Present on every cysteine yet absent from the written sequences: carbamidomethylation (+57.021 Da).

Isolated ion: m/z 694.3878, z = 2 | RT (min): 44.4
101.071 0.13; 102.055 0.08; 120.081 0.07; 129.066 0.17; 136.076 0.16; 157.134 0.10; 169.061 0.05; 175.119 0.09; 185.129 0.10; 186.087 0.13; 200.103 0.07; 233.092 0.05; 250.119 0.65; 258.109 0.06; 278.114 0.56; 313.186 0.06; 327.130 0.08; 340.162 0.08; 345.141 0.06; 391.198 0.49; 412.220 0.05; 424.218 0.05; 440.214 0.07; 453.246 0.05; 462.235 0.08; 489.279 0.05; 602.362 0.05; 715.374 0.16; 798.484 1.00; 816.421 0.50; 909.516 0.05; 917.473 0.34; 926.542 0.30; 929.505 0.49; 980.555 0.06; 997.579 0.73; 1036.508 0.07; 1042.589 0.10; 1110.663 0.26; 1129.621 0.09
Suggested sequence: NYIAQPVLNLSR (99%)
Modified residues: none | Molecular formula: C62H102N18O18 | Precursor mass error: -0.6 ppm | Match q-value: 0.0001 | From protein: Uncharacterized protein sll0335 (sll0335, Q55587) | Position in protein: 405-416 | Measured neutral mass: 1386.761 Da | Order not fixed by the main ion series: N1-Y2, P6-V7, N9-S11
Fragment annotation:
mz,ion
101.071,Imm-Q
136.076,Imm-Y
157.134,int IA-CO
175.119,y1+
185.129,int IA
200.103,int AQ
250.119,a2+
278.114,b2+
313.186,int IAQ
391.198,b3+
462.235,b4+
489.279,y4+
602.362,y5+
798.484,y7+
909.516,y8-NH3+
926.542,y8+
980.555,y9-NH3+
997.579,y9+
1110.663,y10+

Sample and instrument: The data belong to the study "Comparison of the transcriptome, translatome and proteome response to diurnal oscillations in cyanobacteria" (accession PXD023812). This sample is of Synechocystis sp. PCC 6803 substr. GT-I origin. Recorded for this sample: strain: PCC 6803 substrain GT-I; material: cells; medium: BG-11; setting: turbidostat photobioreactor, artificial day-night light regime, 7% CO2. Protease: trypsin. Acquisition details: instrument Q Exactive HF, fragmentation HCD.